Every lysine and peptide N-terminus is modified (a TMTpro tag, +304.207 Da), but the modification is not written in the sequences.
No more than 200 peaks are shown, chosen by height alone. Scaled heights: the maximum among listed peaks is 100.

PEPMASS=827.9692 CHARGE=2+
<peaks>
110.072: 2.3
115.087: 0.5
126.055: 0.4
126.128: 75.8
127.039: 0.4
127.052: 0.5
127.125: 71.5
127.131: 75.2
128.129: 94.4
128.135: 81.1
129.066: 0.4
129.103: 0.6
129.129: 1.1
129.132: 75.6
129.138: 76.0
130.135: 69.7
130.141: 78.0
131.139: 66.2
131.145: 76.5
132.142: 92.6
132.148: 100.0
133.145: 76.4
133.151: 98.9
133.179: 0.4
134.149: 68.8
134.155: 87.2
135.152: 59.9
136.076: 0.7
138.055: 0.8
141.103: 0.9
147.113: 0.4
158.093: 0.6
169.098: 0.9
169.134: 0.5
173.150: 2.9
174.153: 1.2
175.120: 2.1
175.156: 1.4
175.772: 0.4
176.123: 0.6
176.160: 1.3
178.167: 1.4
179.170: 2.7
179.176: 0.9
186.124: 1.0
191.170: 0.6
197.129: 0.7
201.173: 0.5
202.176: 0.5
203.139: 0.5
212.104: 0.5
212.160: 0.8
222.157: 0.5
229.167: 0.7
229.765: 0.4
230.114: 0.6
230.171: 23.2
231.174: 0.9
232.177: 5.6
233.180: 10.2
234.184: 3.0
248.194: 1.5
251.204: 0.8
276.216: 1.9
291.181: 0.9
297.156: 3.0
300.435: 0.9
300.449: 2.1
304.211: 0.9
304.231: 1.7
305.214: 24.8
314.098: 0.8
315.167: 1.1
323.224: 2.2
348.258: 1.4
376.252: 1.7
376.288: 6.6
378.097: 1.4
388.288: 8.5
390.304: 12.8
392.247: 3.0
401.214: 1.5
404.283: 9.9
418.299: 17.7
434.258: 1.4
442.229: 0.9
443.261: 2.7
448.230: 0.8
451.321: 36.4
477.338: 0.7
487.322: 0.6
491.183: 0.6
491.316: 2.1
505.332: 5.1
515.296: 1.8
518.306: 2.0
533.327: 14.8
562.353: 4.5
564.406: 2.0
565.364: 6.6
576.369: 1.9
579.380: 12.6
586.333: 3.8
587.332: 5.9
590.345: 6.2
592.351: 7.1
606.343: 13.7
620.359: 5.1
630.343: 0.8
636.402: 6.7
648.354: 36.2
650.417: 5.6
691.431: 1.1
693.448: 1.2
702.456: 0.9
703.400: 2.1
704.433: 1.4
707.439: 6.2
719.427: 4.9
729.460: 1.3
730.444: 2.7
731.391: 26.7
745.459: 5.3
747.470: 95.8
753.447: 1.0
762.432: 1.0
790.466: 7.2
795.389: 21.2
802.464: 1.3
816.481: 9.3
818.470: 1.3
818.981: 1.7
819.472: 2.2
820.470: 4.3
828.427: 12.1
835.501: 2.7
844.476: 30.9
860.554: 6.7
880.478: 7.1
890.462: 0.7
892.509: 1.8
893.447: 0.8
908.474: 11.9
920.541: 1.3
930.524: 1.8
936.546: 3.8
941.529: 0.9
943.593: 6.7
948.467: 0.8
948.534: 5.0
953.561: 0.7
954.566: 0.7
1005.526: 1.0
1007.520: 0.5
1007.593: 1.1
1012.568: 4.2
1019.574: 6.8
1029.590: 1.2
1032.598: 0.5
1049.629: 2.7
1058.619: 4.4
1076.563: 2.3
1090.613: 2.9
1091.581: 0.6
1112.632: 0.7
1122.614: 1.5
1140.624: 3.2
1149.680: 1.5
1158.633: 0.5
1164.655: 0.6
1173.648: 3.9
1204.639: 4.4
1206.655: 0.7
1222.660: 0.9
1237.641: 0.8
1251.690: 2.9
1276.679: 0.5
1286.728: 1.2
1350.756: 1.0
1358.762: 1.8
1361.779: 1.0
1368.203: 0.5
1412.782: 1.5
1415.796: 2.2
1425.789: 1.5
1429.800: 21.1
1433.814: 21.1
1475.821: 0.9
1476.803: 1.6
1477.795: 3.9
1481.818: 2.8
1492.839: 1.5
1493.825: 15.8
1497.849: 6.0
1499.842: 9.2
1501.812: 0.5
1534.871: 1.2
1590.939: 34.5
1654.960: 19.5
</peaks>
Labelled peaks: 451.321 = y1 | 579.380 = y2 | 650.417 = y3 | 747.470 = y4 | 1007.593 = y6 | 1122.614 = y7 | 1237.641 = y8 | 418.299 = b1 | 533.327 = b2 | 648.354 = b3 | 908.474 = b5 | 1005.526 = b6 | 1076.563 = b7 | 562.353 = y2-NH3 | 729.460 = y4-H2O | 730.444 = y4-NH3 | 943.593 = y6-CH4SO | 1058.619 = y7-CH4SO | 1173.648 = y8-CH4SO | 630.343 = b3-H2O | 844.476 = b5-CH4SO | 890.462 = b5-H2O | 941.529 = b6-CH4SO | 1012.568 = b7-CH4SO | 1140.624 = b8-CH4SO | 390.304 = a1 | 505.332 = a2 | 620.359 = a3 | 880.478 = a5 | 297.156 = PAQ internal | 491.183 = DDLM[Oxidation] internal | 305.214 = intact tag | 126.128 = reporter ion | 127.125 = reporter ion | 127.131 = reporter ion | 128.129 = reporter ion | 128.135 = reporter ion | 129.129 = reporter ion | 129.132 = reporter ion | 129.138 = reporter ion | 130.135 = reporter ion | 130.141 = reporter ion | 131.139 = reporter ion | 131.145 = reporter ion | 132.142 = reporter ion | 132.148 = reporter ion | 133.145 = reporter ion | 133.151 = reporter ion | 134.149 = reporter ion | 134.155 = reporter ion | 135.152 = reporter ion
Shortlist:
1) IDDLM[Oxidation]PAQK: 40%

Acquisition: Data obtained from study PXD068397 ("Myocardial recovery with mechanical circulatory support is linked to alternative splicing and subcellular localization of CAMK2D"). Taxonomy: Homo sapiens. Digestion: trypsin. What were the spectra measured on? Q Exactive HF-X. The peak lists were processed by MaxQuant, which moves fragments of known charge to their 1+ m/z.